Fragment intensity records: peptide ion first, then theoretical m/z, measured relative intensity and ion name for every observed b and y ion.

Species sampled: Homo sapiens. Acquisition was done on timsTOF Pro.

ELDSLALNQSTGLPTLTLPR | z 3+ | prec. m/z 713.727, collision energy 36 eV
243.134|64 (b2)
272.172|54 (y2)
385.256|61 (y3)
399.248|100 (y7++)
445.193|53 (b4)
486.303|45 (y4)
558.277|23 (b5)
599.388|68 (y5)
629.314|93 (b6)
699.391|27 (y13++)
700.435|6 (y6)
742.398|26 (b7)
797.488|75 (y7)
856.441|32 (b8)
910.572|33 (y8)
967.594|39 (y9)
1068.641|15 (y10)
1071.532|13 (b10)
1155.673|13 (y11)

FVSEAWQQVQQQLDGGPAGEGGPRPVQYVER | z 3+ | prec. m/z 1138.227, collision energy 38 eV
247.144|34 (b2)
304.162|30 (y2)
463.219|47 (b4)
523.791|32 (y8++)
534.256|77 (b5)
566.293|40 (y4)
572.317|39 (y9++)
600.828|39 (y10++)
629.339|35 (y11++)
693.860|38 (y12++)
694.352|50 (y5)
720.335|63 (b6)
722.371|57 (y13++)
806.416|29 (y15++)
834.926|37 (y16++)
848.394|37 (b7)
863.437|38 (y17++)
890.473|12 (y7)
920.950|37 (y18++)
976.452|21 (b8)
977.492|28 (y19++)
1041.522|24 (y20++)
1075.521|20 (b9)
1105.551|33 (y21++)
1169.580|47 (y22++)
1203.579|6 (b10)
1219.115|37 (y23++)
1262.104|37 (b24++)
1283.144|100 (y24++)
1347.173|17 (y25++)
1440.213|28 (y26++)
1475.731|27 (y27++)
1555.260|38 (b29++)
1583.769|35 (y29++)
1687.807|4 (b14)

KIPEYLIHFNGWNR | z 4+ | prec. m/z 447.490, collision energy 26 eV
242.186|70 (b2)
339.239|54 (b3)
465.720|97 (y7++)
475.241|8 (y3)
532.263|10 (y4)
646.306|77 (y5)
793.374|100 (y6)
930.433|55 (y7)

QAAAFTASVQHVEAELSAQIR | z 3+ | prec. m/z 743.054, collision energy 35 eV
342.177|25 (b4)
416.262|55 (y3)
487.299|46 (y4)
574.331|60 (y5)
590.293|44 (b6)
606.312|61 (b12++)
687.415|23 (y6)
706.352|49 (b14++)
783.915|93 (y14++)
816.457|72 (y7)
819.434|100 (y15++)
869.958|72 (y16++)
887.495|38 (y8)
906.450|61 (b18++)
943.492|55 (y17++)
979.010|72 (y18++)
1014.529|91 (y19++)
1016.537|88 (y9)
1050.048|54 (y20++)
1115.605|41 (y10)

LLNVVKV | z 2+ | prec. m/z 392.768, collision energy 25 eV
246.181|78 (y2)
341.218|100 (b3)
345.250|71 (y3)
558.361|62 (y5)
671.445|24 (y6)

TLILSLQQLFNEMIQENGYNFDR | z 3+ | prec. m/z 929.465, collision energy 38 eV
551.257|55 (y4)
641.423|46 (b6)
714.321|100 (y5)
769.482|63 (b7)
771.342|34 (y6)
815.352|37 (y13++)
1010.624|50 (b9)
1142.486|32 (y9)
1255.570|26 (y10)

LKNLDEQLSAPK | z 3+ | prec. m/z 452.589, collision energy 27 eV
244.166|33 (y2)
357.195|36 (b6++)
402.235|100 (y4)
515.319|55 (y5)
584.340|37 (b5)
713.383|12 (b6)
772.420|29 (y7)
841.441|16 (b7)

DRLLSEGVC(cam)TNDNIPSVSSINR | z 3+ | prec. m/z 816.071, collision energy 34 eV
289.162|23 (y2)
430.235|87 (y8++)
435.738|37 (b8++)
498.303|37 (b4)
566.277|52 (b10++)
576.310|39 (y5)
623.298|100 (b11++)
675.378|22 (y6)
737.833|43 (b13++)
771.400|22 (b7)
794.375|41 (b14++)
859.463|36 (y8)
870.468|14 (b8)
935.952|41 (b17++)
972.547|42 (y9)
974.955|44 (y18++)
1030.499|36 (b9)
1031.497|35 (y19++)
1245.589|33 (b11)
1474.659|16 (b13)
1587.743|5 (b14)

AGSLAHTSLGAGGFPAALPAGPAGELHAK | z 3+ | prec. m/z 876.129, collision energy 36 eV
355.209|19 (y3)
400.219|22 (b5)
411.727|77 (y8++)
524.283|100 (y11++)
537.278|31 (b6)
540.775|39 (b13++)
580.825|8 (y12++)
597.336|18 (y5)
614.309|31 (b14++)
638.326|20 (b7)
654.357|29 (y6)
662.836|37 (b15++)
698.354|35 (b16++)
700.388|28 (y15++)
725.358|28 (b8)
733.873|28 (b17++)
790.415|41 (b18++)
802.433|18 (y17++)
822.447|14 (y8)
838.442|9 (b9)
838.941|28 (b19++)
874.460|11 (b20++)
879.468|18 (y9)
895.463|11 (b10)
902.971|48 (b21++)
950.505|25 (y10)
951.497|15 (b22++)
951.515|29 (y21++)
966.500|34 (b11)
1023.522|18 (b12)
1047.558|22 (y11)
1080.543|21 (b13)
1149.603|35 (y25++)
1160.642|16 (y12)
1206.145|24 (y26++)
1227.612|29 (b14)
1399.769|15 (y15)
1466.739|23 (b17)